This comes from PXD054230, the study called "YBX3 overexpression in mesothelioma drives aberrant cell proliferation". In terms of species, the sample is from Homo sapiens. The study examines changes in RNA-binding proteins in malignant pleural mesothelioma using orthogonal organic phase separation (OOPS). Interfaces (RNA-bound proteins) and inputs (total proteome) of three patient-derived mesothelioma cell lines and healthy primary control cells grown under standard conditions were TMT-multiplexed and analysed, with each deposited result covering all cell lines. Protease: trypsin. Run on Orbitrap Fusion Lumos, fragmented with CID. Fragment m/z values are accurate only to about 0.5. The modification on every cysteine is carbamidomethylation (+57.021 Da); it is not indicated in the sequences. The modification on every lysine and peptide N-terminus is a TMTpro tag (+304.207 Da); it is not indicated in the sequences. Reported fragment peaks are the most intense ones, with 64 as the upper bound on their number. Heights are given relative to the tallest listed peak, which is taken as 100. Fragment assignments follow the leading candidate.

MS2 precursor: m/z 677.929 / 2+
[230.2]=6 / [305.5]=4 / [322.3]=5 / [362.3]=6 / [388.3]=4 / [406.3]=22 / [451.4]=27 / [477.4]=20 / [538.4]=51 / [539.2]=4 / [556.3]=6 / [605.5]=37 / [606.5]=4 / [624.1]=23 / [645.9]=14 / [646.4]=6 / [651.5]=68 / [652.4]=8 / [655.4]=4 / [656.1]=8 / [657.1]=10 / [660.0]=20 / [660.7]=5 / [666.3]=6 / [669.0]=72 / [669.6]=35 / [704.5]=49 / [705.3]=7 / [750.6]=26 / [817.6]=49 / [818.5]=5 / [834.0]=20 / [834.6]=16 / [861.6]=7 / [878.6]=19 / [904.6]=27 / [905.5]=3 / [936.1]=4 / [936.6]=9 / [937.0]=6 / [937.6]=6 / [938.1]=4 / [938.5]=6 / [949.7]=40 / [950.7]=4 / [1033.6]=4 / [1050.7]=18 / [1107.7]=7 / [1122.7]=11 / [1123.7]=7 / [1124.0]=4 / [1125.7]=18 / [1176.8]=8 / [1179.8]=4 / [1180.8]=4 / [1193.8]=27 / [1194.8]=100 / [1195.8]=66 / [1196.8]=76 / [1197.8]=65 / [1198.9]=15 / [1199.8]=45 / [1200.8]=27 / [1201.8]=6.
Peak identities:
ion	m/z
y1	451.4
y2	538.4
y3	651.5
y4	750.6
y5	878.6
y6	949.7
b1	406.3
b2	477.4
b3	605.5
b4	704.5
b5	817.6
b6	904.6
y5-NH3	861.6
precursor-H2O²⁺	669.0
y2 13C	539.2
b3 13C	606.5
y3 13C	652.4
b4 13C	705.3
b5 13C	818.5
b6 13C	905.5
y6 13C	950.7
Possible identities:
* TAQVLSK: confident
PTMs: only the fixed ones; Theoretical neutral mass: 1353.8477 Da; Explained intensity: 42%; Bonds covered: 6 of 6; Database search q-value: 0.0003; Species: Homo sapiens; Observed mass: 1353.843 Da; Order taken from the database: none